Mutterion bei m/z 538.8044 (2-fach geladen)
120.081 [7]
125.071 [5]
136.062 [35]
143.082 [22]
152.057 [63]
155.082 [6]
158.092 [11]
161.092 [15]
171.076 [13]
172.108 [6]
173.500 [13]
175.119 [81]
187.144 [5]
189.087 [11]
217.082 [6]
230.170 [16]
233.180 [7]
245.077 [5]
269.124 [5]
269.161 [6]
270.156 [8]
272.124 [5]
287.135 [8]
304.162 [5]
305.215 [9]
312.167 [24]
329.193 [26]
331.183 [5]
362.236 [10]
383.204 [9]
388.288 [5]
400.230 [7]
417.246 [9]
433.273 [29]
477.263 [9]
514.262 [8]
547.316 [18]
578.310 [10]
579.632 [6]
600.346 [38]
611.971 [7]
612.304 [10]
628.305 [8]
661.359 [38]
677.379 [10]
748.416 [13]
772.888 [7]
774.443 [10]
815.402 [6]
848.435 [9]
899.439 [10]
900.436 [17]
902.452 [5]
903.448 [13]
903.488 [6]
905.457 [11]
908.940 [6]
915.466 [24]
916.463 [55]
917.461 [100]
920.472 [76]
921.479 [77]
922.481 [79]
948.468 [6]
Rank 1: (tmtpro)-GDTVAPGR (firm, 99%)
Elemental formula: C39[13C]7H78N12[15N]2O15 | Calculated mass: 1075.5947 Da | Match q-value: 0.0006 | Measured neutral mass: 1075.594 Da
Marked peaks: y1 175.119 | y6 600.346 | y3 329.193 | y3-NH3 312.167 | b5 748.416 | y1-NH3 158.092 | b4 677.379 | b1 362.236 | b3 578.310 | b2 477.263 | whole tag 305.215 | y4-NH3 383.204 | y4 400.230

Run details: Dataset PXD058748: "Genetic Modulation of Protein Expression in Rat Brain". The sample was taken from Rattus norvegicus. Sample details: material: whole brain. For digestion, trypsin was used. The peptide ions were fragmented by HCD; the mass spectrometer was Orbitrap Fusion.